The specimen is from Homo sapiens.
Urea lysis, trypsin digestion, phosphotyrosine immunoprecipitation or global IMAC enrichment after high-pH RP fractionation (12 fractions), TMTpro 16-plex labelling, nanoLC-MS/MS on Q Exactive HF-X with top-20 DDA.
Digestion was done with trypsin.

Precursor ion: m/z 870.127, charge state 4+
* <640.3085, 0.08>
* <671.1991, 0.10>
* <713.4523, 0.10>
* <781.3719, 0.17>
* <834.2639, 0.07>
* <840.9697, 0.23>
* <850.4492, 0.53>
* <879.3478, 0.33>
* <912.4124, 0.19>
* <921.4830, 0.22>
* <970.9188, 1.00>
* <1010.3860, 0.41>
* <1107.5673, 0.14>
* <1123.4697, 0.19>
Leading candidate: (tmtpro)-S(ph)YEDMIGEEVPSDQY(ph)YWAPLAQHER [very low, 30%] or (tmtpro)-S(ph)YEDMIGEEVPSDQYY(ph)WAPLAQHER [very low, 20%] or (tmtpro)-SY(ph)EDMIGEEVPSDQY(ph)YWAPLAQHER [very low, 20%] or (tmtpro)-SY(ph)EDMIGEEVPSDQYY(ph)WAPLAQHER [very low, 10%]
These differ only in where the modification sits.
Source protein: Catenin delta-1 (CTNND1, O60716) | Residues: 320-344 | Protein's organism: Homo sapiens | Measured neutral mass: 3476.479 Da
Marked peaks under the best match: 640.3085: y5 | 781.3719: b4-H3PO4 | 834.2639: internal PSDQY(ph)Y | 850.4492: y7 | 879.3478: b4 | 912.4124: b5-H3PO4 | 921.4830: y8 | 970.9188: y15^2+ | 1010.3860: b5 | 1107.5673: y9 | 1123.4697: b6